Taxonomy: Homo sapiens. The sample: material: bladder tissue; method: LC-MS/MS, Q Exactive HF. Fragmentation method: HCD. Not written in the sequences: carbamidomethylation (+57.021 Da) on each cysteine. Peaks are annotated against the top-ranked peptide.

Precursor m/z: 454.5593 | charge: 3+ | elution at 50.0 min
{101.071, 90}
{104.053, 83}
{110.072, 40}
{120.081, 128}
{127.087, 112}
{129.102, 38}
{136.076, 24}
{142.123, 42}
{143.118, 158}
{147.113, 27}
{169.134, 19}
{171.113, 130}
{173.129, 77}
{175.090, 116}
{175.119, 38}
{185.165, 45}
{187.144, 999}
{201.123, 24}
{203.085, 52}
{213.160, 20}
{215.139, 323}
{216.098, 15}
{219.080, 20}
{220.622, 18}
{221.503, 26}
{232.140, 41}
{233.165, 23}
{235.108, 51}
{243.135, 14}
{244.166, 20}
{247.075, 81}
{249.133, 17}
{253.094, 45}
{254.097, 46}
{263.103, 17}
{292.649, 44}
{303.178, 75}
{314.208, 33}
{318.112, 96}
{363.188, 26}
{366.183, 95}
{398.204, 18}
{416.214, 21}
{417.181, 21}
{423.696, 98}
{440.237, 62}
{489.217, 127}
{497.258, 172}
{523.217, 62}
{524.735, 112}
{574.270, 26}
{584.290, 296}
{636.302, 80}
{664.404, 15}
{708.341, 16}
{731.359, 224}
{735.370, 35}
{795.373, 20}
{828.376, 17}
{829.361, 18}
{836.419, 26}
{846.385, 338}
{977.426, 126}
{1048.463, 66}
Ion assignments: y1 (175.119), y2 (232.140), y3 (303.178), y4 (440.237), y4++ (220.622), y5 (497.258), y5++ (249.133), y6 (584.290), y6++ (292.649), y7 (731.359), y7++ (366.183), y8 (846.385), y8++ (423.696), y9 (977.426), y9++ (489.217), y10 (1048.463), y10++ (524.735), y11++ (574.270), b2 (215.139), b3 (314.208), y8-H2O (828.376), y8-NH3 (829.361), a2 (187.144), VA-CO internal (143.118), VA internal (171.113), AM-CO internal (175.090), LV-CO internal (185.165), AM internal (203.085), LV internal (213.160), MD-CO internal (219.080), FS internal (235.108), MD internal (247.075), DF internal (263.103), AMD internal (318.112), VAMD internal (417.181), immonium M (104.053), immonium H (110.072), immonium F (120.081)
Suggested sequence: TLVAMDFSGHAGR [confident]
Mods: none
Intensity explained: 82%
Source protein: Growth factor receptor-bound protein 7 (GRB7, Q14451)
Position in protein: 371-383